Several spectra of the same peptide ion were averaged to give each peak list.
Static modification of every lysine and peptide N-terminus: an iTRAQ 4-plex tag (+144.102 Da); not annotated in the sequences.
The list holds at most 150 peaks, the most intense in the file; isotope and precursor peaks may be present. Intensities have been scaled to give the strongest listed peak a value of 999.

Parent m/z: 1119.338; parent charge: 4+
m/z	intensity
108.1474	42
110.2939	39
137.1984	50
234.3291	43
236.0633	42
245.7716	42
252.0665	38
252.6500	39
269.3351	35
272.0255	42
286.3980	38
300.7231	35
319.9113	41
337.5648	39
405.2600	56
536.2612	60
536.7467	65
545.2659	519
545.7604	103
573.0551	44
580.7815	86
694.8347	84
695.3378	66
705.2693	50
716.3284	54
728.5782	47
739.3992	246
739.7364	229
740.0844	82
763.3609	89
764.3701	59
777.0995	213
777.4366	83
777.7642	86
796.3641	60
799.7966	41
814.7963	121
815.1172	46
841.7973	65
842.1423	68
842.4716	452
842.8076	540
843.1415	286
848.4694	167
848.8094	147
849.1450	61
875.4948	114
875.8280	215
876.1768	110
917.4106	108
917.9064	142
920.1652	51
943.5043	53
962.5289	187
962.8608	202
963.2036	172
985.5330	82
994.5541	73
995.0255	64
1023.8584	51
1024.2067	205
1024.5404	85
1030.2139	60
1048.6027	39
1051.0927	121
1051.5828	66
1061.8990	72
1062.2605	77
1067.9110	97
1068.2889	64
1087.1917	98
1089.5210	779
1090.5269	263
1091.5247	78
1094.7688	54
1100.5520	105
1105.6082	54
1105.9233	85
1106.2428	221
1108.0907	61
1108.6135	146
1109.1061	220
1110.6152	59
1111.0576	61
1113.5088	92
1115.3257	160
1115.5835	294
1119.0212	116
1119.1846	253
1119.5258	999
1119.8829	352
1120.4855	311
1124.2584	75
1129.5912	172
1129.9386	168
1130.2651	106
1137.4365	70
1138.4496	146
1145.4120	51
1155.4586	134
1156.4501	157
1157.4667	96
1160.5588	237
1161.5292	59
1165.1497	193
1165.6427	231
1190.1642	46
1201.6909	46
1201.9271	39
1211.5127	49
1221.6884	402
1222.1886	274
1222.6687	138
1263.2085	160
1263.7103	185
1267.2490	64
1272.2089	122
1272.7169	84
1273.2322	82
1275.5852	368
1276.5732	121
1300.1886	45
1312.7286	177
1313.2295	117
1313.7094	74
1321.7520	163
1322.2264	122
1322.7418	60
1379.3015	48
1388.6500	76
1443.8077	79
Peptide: KGNQIIIDKDDDSIIDLLTVNENSIDAPTQDNENK (probable, 90%)
Modified residues: only the fixed ones
Order taken from the database: K1-I14, N21-E22, N23-S24, P28-Q30, D31-E33, N34-K35
Peaks accounted for:
405.26: y2+
536.26: y8-H2O++
536.75: y8-NH3++
545.27: y8++
545.76: y8++ M+1
580.78: y9++
694.83: y11++
695.34: y11++ M+1
739.40: b16+++
739.74: b16+++ M+1
763.36: y5+
764.37: y5+ M+1
777.10: b17+++
777.44: b17+++ M+1
777.76: b17+++ M+2
814.80: b18+++
815.12: b18+++ M+1
848.47: b19+++
848.81: b19+++ M+1
849.15: b19+++ M+2
962.53: b22+++
962.86: b22+++ M+1
963.20: b22+++ M+2
985.53: b14-H2O++
994.55: b14++
1051.09: b15++
1051.58: b15++ M+1
1089.52: y8+
1090.53: y8+ M+1
1091.52: y8+ M+2
1105.61: b26+++
1108.61: b16++
1109.11: b16++ M+1
1160.56: y9+
1165.15: b17++
1165.64: b17++ M+1
1221.69: b18++
1222.19: b18++ M+1
1263.21: b19-H2O++
1263.71: b19-H2O++ M+1
1272.21: b19++
1272.72: b19++ M+1
1273.23: b19++ M+2
1275.59: y10+
1276.57: y10+ M+1
1312.73: b20-H2O++
1313.23: b20-H2O++ M+1
1313.71: b20-H2O++ M+2
1321.75: b20++
1388.65: y11+

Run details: The sample comes from Plasmodium falciparum. Fragmented by HCD.